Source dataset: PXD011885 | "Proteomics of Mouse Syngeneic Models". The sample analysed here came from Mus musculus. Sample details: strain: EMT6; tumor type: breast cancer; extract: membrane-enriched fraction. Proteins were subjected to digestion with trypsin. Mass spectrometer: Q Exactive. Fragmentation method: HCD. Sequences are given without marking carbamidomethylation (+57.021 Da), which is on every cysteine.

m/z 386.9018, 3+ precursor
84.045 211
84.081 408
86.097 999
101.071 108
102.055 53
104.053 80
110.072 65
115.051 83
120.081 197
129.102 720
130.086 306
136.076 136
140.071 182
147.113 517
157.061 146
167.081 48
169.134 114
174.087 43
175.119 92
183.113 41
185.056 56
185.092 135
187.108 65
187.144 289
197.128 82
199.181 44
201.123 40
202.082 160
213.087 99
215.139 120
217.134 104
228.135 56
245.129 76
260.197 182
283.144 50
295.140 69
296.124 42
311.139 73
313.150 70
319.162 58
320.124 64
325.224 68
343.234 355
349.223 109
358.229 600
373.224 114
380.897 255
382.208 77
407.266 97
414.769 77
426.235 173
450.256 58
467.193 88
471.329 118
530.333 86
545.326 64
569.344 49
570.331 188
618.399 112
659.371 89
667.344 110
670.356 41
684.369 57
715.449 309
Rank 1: QTTLPFKPVK, probability 99%
Modifications: none | Elemental formula: C55H91N13O14 | Calculated mass: 1157.6808 Da | Error: +2.3 ppm | Matched intensity: 68% | Bond coverage: 6 of 9 | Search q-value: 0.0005 | From protein: DNA topoisomerase 2-alpha (Top2a, Q01320) | Position in protein: 1273-1282 | Protein's organism: Mus musculus | Order not shown by the fragments: Q1-T3, P8-V9
Fragment ions: 84.045 (Imm-Q-NH3), 84.081 (Imm-K-NH3), 86.097 (Imm-L/I), 101.071 (a1), 120.081 (Imm-F), 129.102 (y1-H2O), 130.086 (y1-NH3), 147.113 (y1), 169.134 (int(PV-CO)), 187.144 (int(TL-CO)), 197.128 (int(PV)), 213.087 (b2-NH3), 215.139 (int(TL)), 217.134 (int(PF-CO)), 245.129 (int(PF)), 313.150 (b3-H2O), 325.224 (y3-H2O), 343.234 (y3), 358.229 (y6++), 373.224 (int(PFK)), 380.897 (precursor-H2O+++), 414.769 (y7++), 426.235 (b4-H2O), 471.329 (y4), 569.344 (int(PFKPV)), 618.399 (y5), 670.356 (b6-H2O), 715.449 (y6)